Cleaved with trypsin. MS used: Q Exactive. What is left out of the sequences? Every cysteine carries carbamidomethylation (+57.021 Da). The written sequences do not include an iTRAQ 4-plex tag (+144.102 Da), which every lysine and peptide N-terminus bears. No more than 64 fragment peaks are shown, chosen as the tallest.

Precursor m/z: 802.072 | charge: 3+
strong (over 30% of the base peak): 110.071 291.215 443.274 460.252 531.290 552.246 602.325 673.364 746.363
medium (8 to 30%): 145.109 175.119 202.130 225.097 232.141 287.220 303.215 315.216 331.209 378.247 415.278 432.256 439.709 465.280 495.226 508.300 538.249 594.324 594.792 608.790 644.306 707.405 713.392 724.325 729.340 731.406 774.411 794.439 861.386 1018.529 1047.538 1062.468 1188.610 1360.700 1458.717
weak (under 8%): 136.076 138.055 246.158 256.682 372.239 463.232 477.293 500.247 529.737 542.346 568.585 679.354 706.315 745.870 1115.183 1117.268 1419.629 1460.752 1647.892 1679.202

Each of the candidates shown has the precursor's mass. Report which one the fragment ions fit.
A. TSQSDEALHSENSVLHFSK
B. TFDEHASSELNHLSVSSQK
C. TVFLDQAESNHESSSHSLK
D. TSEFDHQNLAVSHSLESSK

D, namely TSEFDHQNLAVSHSLESSK.

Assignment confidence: 99%
Ions assigned:
- y1, 291.215
- y2, 378.247
- y3, 465.280
- y4, 594.324
- y5, 707.405
- y6, 794.439
- y8, 1018.529
- b1, 246.158
- b5, 724.325
- b6, 861.386
- b7^2, 495.226
- b8^2, 552.246
- b9^2, 608.790
- b10^2, 644.306
- b5-H2O, 706.315
- immonium H, 110.071
- intact tag, 145.109